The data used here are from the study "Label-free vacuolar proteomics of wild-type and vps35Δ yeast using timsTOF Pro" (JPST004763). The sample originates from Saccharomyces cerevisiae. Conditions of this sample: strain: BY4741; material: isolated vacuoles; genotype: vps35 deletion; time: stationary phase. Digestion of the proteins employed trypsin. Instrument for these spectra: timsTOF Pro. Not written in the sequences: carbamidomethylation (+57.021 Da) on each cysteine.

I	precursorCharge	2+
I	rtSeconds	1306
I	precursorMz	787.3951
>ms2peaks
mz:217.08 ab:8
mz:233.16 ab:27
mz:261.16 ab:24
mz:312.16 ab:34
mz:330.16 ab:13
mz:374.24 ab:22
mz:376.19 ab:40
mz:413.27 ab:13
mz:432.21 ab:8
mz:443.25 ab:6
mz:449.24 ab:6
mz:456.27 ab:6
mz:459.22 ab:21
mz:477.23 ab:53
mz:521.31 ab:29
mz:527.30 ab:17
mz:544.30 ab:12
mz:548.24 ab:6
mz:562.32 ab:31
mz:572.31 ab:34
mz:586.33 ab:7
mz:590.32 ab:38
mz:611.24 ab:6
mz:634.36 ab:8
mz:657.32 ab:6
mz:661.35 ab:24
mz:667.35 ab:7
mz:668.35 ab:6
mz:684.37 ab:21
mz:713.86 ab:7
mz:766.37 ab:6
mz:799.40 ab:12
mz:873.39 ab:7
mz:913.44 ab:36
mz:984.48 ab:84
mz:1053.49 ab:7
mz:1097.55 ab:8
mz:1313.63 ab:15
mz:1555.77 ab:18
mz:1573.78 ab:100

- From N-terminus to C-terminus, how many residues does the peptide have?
  It contains 13 residues.

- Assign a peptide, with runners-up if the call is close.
  - FLDTLANDYFLNK (firm, 99%)

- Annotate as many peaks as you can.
  precursor 1573.78, y8 984.48, b4 477.23, b3 376.19, b5 590.32, y7 913.44, b5-H2O 572.31, internal LDT-H2O 312.16, a5 562.32, y4 521.31, a2 233.16, b2 261.16, b6 661.35, y3 374.24, b4-H2O 459.22, y5 684.37, b11 1313.63, internal LDT 330.16, y6 799.40, internal DT 217.08, y9 1097.55, b9 1053.49, y5-NH3 667.35, b8-NH3 873.39, y12(2+) 713.86, internal LDTL 443.25, a4 449.24, y11(2+) 657.32

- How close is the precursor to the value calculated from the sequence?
  That is an error of -4.3 ppm, since the calculated m/z is 787.3985.